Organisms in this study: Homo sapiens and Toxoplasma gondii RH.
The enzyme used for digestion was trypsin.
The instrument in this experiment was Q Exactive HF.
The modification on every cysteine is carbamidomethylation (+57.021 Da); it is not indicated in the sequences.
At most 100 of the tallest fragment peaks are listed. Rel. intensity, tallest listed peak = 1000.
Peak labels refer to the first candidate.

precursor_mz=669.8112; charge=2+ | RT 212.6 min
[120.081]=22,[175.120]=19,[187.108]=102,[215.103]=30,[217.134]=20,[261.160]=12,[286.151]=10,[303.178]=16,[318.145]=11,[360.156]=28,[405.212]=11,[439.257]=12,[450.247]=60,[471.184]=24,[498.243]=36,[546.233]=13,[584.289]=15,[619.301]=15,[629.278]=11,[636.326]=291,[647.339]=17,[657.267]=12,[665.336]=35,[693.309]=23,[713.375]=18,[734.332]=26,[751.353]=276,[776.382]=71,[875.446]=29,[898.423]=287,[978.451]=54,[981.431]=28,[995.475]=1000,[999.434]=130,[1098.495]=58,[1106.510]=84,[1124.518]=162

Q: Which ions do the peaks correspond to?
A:
175.120	y1 +R
303.178	y2 +Q
450.247	y3 +F
636.326	y4 +W
751.353	y5 +D
898.423	y6 +F
995.475	y7 +P
498.243	y7²⁺
1124.518	y8 +E
215.103	b2 +DV
286.151	y2-NH3
619.301	y4-NH3
734.332	y5-NH3
978.451	y7-NH3
1106.510	y8-H2O
187.108	a2
360.156	PFD internal
546.233	PFDW internal
693.309	PFDWF internal
120.081	immonium F

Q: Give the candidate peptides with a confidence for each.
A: DVEPFDWFQR
P(correct): 0.99
Other candidates: none